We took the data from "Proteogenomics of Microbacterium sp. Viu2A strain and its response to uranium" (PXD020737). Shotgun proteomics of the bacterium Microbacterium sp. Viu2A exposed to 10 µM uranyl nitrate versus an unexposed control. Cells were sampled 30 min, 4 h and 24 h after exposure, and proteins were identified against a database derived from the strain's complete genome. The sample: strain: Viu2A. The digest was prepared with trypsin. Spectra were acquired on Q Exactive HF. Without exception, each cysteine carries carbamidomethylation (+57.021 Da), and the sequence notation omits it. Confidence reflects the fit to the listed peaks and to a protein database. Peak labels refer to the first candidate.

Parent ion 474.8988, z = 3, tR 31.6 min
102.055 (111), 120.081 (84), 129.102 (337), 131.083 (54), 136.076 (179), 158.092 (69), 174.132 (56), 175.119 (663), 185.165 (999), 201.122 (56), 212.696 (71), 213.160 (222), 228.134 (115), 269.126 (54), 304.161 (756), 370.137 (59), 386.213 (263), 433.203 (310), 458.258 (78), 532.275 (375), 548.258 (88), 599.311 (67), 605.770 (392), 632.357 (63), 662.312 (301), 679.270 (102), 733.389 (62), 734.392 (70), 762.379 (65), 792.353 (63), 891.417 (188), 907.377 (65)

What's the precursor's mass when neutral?
1421.675 Da, i.e. (m/z − 1.00728) × 3.

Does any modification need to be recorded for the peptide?
None.

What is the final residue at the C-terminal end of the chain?
Arginine, i.e. R.

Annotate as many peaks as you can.
185.165 a2 | 304.161 y2 | 175.119 y1 | 605.770 y9^2 | 532.275 y4 | 433.203 y3 | 662.312 y10^2 | 213.160 b2 | 891.417 b7 | 136.076 immonium Y | 102.055 immonium E | 548.258 y8^2 | 158.092 y1-NH3 | 599.311 b5 | 762.379 b6

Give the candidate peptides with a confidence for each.
VIDRDYEVEER (almost certain)